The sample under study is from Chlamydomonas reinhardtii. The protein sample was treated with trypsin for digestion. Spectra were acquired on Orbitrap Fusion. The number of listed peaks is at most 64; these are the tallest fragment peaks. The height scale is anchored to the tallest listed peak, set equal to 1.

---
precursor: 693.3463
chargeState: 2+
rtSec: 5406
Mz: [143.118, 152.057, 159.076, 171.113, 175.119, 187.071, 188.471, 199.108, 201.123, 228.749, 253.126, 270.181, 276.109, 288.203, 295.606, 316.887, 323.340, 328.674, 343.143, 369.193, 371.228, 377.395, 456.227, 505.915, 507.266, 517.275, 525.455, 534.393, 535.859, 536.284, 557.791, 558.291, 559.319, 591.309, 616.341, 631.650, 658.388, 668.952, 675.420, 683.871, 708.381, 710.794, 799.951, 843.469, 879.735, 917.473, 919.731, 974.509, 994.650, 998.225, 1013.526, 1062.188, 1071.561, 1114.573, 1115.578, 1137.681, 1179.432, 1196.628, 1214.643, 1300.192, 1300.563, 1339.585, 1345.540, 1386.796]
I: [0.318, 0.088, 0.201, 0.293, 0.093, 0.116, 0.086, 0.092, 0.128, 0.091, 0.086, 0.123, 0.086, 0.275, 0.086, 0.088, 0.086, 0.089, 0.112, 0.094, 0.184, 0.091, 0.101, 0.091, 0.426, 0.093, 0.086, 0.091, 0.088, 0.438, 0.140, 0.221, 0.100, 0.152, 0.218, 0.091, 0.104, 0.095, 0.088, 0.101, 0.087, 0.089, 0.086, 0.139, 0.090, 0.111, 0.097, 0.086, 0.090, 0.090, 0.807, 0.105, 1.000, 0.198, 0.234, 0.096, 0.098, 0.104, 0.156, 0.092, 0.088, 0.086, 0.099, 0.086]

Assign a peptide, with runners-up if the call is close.
DAQPMNIVNDLR (prob. 0.99)

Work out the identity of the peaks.
  159.076 a2
  175.119 y1
  187.071 b2
  288.203 y2
  343.143 int. PMN
  456.227 int. PMNI
  517.275 y4
  536.284 y9++
  591.309 y10-H2O++
  616.341 y5
  843.469 y7
  974.509 y8
  1071.561 y9
Looks chimeric with: AVVTPEEVEALAR/2 at m/z 692.38, with b2 171.113, b3 270.181, b4 371.228, y5 559.319, y6 658.388, y9 1013.526, y10 1114.573